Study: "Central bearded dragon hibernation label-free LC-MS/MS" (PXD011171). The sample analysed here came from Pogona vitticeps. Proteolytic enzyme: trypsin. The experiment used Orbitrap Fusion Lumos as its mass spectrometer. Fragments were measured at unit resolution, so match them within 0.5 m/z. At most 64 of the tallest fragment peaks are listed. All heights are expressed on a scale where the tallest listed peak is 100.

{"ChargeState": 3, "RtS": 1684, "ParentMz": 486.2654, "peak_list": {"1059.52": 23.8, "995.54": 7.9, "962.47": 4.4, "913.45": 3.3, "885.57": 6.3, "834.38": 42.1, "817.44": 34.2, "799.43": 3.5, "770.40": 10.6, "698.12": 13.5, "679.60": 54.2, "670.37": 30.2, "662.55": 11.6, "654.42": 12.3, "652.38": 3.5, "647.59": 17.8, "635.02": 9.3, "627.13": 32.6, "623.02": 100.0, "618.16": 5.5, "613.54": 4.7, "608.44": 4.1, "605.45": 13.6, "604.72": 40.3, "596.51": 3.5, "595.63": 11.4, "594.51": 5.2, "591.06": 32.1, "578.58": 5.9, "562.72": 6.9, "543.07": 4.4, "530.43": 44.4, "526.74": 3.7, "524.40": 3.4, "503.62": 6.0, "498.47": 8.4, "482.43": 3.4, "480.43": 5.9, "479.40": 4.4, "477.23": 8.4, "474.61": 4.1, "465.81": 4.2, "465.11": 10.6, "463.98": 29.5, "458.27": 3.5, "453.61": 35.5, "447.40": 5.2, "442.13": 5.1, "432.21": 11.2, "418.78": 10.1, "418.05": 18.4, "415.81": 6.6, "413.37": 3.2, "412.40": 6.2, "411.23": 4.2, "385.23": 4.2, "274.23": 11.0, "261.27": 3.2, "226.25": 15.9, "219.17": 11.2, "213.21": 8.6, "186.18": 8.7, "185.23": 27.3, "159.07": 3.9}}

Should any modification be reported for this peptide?
Yes. Modification(s): oxidation on M10.

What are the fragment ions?
479.40: y4 | 608.44: y5 | 834.38: y7 | 418.05: y7++ | 962.47: y8 | 1059.52: y9 | 530.43: y9++ | 594.51: y10++ | 623.02: y11++ | 679.60: y12++ | 453.61: y12+++ | 213.21: b2 | 670.37: y12-H2O++ | 477.23: b5-H2O | 605.45: b6-H2O | 185.23: a2 | 480.43: parent-H2O+++

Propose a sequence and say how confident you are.
VLGKPKPEEM[Oxidation]NAK (confidence 0.99)